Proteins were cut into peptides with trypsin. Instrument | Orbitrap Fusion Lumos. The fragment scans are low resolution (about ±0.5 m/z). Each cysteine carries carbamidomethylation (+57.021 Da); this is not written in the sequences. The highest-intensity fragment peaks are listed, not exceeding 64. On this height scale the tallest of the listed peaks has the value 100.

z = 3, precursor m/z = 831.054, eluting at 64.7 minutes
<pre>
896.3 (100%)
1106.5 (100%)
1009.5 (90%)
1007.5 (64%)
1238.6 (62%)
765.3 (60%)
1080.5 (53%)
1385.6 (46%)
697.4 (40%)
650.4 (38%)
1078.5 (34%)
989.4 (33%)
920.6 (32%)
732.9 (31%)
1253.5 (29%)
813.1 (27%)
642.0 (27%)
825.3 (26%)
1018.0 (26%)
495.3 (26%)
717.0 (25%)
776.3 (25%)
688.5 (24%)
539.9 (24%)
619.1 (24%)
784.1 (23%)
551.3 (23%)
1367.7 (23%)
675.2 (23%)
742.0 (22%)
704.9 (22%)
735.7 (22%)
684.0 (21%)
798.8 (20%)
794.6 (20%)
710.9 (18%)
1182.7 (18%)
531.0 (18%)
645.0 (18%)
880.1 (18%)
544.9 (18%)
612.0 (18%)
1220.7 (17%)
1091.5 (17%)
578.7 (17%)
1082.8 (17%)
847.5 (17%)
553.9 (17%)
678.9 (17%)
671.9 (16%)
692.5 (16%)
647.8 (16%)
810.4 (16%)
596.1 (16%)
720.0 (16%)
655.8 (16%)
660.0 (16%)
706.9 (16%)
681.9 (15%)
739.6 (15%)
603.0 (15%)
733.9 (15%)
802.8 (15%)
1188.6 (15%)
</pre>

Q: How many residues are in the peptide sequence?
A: Peptide length = 23 residues.

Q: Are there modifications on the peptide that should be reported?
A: Negative.

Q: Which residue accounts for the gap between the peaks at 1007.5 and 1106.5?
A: The match is valine (V): gap 99.0, residue mass 99.1.

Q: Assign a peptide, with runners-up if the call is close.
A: YGRELGEDSVFGTALMDVGESMK
P(correct): 99%

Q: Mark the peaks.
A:
551.3: y5
650.4: y6
765.3: y7
896.3: y8
1009.5: y9
1080.5: y10
1238.6: y12
1385.6: y13
1007.5: b9
1106.5: b10
553.9: b10^2
1253.5: b11
655.8: b12^2
742.0: b14^2
1367.7: y13-H2O
989.4: b9-H2O
697.4: b13-H2O^2
732.9: b14-H2O^2
1078.5: a10
825.3: p-H2O^3

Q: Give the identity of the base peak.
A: The ion observed at m/z 896.3 is y8. It represents the last 8 residues (MDVGESMK), charge 1+.

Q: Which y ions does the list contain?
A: y5, y6, y7, y8, y9, y10, y12 and y13.

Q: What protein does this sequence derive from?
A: Endophilin-A3 isoform X1 (SH3GL3, A0ABM5EX03), residues 100 to 122.